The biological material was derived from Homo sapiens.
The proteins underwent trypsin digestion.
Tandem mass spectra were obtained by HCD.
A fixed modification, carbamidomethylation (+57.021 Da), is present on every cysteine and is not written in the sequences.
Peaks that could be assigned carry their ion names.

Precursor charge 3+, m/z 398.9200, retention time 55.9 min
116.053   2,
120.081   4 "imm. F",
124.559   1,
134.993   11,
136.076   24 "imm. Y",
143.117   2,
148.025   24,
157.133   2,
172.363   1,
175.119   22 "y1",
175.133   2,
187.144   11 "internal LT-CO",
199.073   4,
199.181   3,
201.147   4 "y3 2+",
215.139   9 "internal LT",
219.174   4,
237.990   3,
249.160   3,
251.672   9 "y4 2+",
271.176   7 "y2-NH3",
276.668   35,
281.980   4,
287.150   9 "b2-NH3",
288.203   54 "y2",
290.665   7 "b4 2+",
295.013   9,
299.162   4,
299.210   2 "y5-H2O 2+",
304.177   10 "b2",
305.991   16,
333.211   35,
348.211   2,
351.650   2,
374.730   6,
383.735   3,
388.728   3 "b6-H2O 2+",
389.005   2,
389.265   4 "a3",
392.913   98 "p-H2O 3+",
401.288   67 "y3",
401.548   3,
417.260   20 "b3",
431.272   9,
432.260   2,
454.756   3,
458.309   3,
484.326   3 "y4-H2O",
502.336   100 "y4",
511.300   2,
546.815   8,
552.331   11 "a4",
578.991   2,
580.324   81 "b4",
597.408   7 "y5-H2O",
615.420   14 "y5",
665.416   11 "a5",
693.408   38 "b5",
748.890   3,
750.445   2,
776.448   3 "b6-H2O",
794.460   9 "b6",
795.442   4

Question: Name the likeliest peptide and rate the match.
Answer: FRIYLTLLR (0.90)

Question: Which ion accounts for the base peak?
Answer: The peak at m/z 502.336 is the ion y4, which here means the last 4 residues (TLLR), charge 1+.

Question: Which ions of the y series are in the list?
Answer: y1, y2, y3, y4 and y5.

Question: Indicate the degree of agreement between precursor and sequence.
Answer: The calculated m/z comes out at 398.9168, for an error of +8.1 ppm.

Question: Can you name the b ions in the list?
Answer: b2, b3, b4, b5 and b6.